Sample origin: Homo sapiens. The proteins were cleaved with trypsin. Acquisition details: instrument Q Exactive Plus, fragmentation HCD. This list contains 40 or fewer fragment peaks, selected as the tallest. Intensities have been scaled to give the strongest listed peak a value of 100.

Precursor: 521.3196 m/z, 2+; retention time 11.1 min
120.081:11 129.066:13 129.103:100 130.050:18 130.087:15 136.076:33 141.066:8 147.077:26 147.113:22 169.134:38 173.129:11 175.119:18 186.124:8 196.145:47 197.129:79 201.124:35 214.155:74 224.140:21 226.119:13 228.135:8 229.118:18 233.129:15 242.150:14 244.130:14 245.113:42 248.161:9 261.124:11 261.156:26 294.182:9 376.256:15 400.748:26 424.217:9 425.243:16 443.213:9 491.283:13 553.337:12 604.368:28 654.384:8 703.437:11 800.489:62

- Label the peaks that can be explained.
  {"y1+": 147.113, "y2+": 248.161, "y3+": 376.256, "y4+": 491.283, "y5+": 604.368, "y6+": 703.437, "y7+": 800.489, "y7++": 400.748, "b2+": 242.150, "y1-H2O+": 129.103, "y1-NH3+": 130.087, "b2-H2O+": 224.140, "a2+": 214.155, "internal PVLD": 425.243, "internal PVLDK": 553.337, "internal PVLDKT": 654.384}

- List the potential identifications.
  QLPVLDKTK
Estimated confidence: 99%
Could also be: none found

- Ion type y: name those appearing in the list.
  y1, y2, y3, y4, y5, y6 and y7.

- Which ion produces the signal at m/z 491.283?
  The identity of the m/z 491.283 peak is y4+: the last 4 residues (DKTK), charge 1+.